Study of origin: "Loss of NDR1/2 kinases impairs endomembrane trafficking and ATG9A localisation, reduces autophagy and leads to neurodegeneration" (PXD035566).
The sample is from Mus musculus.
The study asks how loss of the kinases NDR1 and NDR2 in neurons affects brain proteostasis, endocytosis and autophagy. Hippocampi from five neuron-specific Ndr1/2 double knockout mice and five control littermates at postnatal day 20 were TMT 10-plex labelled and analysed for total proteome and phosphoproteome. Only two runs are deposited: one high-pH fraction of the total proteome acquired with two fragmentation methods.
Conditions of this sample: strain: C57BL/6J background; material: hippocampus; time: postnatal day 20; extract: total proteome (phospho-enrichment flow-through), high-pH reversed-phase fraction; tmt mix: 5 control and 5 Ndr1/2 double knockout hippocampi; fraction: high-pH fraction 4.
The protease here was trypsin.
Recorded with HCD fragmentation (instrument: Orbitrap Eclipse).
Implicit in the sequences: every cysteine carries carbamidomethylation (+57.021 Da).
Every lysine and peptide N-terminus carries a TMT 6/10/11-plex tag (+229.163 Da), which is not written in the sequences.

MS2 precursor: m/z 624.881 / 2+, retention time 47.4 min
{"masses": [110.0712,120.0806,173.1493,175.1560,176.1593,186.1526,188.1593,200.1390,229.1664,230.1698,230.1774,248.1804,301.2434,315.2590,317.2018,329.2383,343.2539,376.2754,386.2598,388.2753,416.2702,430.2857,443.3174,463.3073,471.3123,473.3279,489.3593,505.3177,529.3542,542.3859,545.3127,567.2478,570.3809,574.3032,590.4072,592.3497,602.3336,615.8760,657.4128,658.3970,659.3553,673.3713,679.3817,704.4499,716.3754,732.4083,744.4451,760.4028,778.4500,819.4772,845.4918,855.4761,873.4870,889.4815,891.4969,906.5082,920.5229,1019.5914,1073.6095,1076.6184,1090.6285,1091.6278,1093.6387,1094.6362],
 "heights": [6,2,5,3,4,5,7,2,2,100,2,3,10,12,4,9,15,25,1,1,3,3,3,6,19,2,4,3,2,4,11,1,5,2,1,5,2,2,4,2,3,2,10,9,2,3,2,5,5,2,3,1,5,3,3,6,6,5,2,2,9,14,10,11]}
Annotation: y1 +K at 376.2754, y2 +I at 489.3593, y3 +T at 590.4072, y5 +GG at 704.4499, y6 +D at 819.4772, y7 +T at 920.5229, b1 +V at 329.2383, b2 +T at 430.2857, b3 +D at 545.3127, b4 +G at 602.3336, b5 +G at 659.3553, b6 +T at 760.4028, b7 +I at 873.4870, b7-H2O at 855.4761, a1 at 301.2434, a6 at 732.4083, a7 at 845.4918, precursor-H2O^2 at 615.8760, intact tag at 230.1698
Match: VTDGGTIK (prob. 95%)
Modifications: only the fixed ones
Intensity explained: 48%
Cleavages seen: 7 of 7
Protein's organism: Mus musculus
Neutral mass: 1247.747 Da
Apparently also in the isolation window: IQVSSEK (2+), giving b2 at 471.3123, y2 at 505.3177, b3 at 570.3809, y3 at 592.3497, b4 at 657.4128, y4 at 679.3817, b5 at 744.4451, y5 at 778.4500, y6 at 906.5082